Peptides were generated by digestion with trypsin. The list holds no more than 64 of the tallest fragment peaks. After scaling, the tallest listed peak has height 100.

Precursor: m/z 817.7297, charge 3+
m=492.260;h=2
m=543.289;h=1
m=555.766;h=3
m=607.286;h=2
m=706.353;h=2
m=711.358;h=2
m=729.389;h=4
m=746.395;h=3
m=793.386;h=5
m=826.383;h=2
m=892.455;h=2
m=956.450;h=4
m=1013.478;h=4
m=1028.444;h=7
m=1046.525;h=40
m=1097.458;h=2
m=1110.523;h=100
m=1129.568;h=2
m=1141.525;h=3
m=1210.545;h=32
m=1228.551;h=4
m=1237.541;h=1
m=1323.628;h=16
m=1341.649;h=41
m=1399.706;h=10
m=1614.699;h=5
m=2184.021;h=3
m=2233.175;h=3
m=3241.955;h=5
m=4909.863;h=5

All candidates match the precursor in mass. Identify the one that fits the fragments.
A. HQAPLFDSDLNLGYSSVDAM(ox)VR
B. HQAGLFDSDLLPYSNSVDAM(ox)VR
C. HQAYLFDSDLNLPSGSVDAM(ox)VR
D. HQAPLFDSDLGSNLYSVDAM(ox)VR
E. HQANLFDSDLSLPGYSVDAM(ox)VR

Final answer: E, HQANLFDSDLSLPGYSVDAM(ox)VR. Matching the b and y ions to the spectrum gives 4 for A, 4 for B, 4 for C, 5 for D and 14 for E.

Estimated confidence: confident
Fragment ions: 492.260: y4, 607.286: y5, 706.353: y6, 793.386: y7, 956.450: y8, 1013.478: y9, 1110.523: y10, 555.766: y10++, 711.358: b6, 826.383: b7, 1028.444: b9, 1141.525: b10, 1228.551: b11, 1341.649: b12, 543.289: y5-CH4SO, 729.389: y7-CH4SO, 892.455: y8-CH4SO, 1046.525: y10-CH4SO, 1210.545: b11-H2O, 1323.628: b12-H2O